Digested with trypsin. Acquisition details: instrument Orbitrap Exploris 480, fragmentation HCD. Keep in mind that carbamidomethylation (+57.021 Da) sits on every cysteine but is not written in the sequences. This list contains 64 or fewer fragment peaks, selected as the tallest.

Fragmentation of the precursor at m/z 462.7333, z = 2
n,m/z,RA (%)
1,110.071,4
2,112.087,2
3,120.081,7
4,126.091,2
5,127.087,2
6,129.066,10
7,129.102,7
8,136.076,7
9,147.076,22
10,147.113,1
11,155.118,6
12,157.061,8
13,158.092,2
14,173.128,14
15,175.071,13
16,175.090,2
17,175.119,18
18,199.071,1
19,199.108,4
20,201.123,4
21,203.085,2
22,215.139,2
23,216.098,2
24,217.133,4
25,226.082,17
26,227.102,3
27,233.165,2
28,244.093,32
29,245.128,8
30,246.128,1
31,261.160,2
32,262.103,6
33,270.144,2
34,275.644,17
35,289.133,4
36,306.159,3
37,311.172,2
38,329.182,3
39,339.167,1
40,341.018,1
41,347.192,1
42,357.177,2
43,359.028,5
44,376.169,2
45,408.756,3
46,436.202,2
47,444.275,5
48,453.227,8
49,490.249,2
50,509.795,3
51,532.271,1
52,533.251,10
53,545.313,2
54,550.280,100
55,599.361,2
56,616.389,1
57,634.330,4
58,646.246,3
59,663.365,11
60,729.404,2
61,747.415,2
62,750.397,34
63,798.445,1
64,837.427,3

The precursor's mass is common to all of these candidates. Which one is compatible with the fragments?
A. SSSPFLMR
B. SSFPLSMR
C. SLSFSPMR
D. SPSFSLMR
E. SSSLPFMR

Select E (SSSLPFMR).

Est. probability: 99%
Marked peaks:
- 112.087: Imm-R-17
- 120.081: Imm-F
- 147.076: a2
- 157.061: b2-18
- 158.092: y1-17
- 173.128: internal-SL-28
- 175.071: b2
- 175.119: y1
- 201.123: internal-SL
- 217.133: internal-PF-28
- 244.093: b3-18
- 245.128: internal-PF
- 262.103: b3
- 275.644: y4^2+
- 289.133: y2-17
- 306.159: y2
- 357.177: b4-18
- 376.169: internal-PFM
- 436.202: y3-17
- 453.227: y3
- 532.271: y4-18
- 533.251: y4-17
- 550.280: y4
- 663.365: y5
- 750.397: y6
- 837.427: y7